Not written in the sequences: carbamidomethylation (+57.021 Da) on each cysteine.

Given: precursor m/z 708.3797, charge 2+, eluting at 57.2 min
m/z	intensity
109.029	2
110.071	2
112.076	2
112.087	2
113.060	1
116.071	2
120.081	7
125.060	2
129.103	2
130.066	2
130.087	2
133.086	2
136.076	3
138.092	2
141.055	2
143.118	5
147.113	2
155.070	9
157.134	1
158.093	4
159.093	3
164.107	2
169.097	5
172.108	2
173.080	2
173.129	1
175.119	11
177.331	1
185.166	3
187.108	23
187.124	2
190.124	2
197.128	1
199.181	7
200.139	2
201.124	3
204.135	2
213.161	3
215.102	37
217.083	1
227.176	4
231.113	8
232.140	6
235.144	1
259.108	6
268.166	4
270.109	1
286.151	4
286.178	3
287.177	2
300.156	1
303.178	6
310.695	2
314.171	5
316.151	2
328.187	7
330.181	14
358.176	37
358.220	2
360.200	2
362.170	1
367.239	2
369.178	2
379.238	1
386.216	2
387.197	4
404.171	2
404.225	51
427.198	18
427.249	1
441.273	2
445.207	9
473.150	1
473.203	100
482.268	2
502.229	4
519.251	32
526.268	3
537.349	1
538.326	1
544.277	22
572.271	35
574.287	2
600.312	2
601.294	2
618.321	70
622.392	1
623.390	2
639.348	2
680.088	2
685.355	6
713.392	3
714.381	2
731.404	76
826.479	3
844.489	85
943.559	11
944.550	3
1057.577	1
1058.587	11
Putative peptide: [-17.0265]-QFVDVLIVDTAGR [99%]
Modifications: cyclisation to pyroglutamate on the N-terminus
Calculated monoisotopic mass: 1414.7456 Da
Mass error: -0.6 ppm
Share of listed intensity explained: 84%
Bond coverage: 11 of 12
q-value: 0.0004
Neutral mass: 1414.745 Da
Order taken from the database: Q1-F2
Peaks accounted for:
112.087,R-NH3 immonium
120.081,F immonium
158.093,y1-NH3
175.119,y1
185.166,int. VL-CO
187.108,int. VD-CO
199.181,int. LI-CO
213.161,int. VL
215.102,int. VD
217.083,int. DT
227.176,int. LI
231.113,a2
232.140,y2
259.108,b2
286.151,y3-NH3
303.178,y3
314.171,int. VDV
316.151,int. VDT
328.187,int. DVL
330.181,a3
358.176,b3
362.170,int. FVD
386.216,y4-H2O
387.197,y4-NH3
404.225,y4
441.273,int. DVLI
445.207,a4
473.203,b4
502.229,y5-NH3
519.251,y5
544.277,a5
572.271,b5
600.312,y6-H2O
601.294,y6-NH3
618.321,y6
685.355,b6
713.392,y7-H2O
714.381,y7-NH3
731.404,y7
826.479,y8-H2O
844.489,y8
943.559,y9
1058.587,y10

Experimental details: This one is from Methylomonas sp. Conditions of this sample: strain: DH-1; material: cells; medium: nitrate mineral salts medium with 20% methane. enzyme=trypsin. Instrument: Q Exactive Plus; fragmentation: HCD.